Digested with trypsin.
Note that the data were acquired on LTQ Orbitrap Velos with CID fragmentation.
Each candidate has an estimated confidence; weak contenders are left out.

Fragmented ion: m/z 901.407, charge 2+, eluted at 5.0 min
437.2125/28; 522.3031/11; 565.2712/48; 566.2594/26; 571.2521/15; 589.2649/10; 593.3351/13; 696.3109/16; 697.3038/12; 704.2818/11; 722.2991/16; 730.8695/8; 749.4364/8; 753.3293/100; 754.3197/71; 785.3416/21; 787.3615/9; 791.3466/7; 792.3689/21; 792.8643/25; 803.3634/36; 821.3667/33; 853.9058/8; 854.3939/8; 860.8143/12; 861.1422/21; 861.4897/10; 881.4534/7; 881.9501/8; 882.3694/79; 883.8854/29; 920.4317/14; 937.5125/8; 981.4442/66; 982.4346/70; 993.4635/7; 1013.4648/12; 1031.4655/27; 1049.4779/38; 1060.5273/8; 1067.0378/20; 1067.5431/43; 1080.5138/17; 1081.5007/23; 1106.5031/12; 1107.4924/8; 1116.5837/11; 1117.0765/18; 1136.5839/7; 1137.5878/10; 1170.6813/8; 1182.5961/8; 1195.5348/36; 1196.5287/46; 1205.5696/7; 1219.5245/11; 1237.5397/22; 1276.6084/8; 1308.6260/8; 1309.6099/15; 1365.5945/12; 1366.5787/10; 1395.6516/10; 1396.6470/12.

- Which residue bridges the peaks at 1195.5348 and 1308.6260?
  The spacing of 113.0912 matches leucine or isoleucine (L/I), whose residue mass is 113.0841.

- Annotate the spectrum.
    437.2125 y3+
  565.2712 y4+
  589.2649 b6-H2O+
  696.3109 y5+
  722.2991 b7+
  753.3293 y6+
  792.3689 y14++
  792.8643 y14++ M+1
  803.3634 b8-H2O+
  821.3667 b8+
  882.3694 y7+
  920.4317 b9+
  981.4442 y8+
  1031.4655 b10-H2O+
  1049.4779 b10+
  1080.5138 y9+
  1106.5031 b11+
  1195.5348 y10+
  1196.5287 y10+ M+1
  1219.5245 b12-H2O+
  1237.5397 b12+
  1308.6260 y11+
  1365.5945 b13+
  1395.6516 y12+
  1396.6470 y12+ M+1

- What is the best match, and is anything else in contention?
  SMSTSLDVVEGMQFDR
Probability correct: 0.99

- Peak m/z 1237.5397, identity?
  m/z 1237.5397 is assigned as b12+, that is, the first 12 residues (SMSTSLDVVEGM), charge 1+.

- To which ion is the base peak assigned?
  m/z 753.3293 represents y6+, namely the last 6 residues (GMQFDR), charge 1+.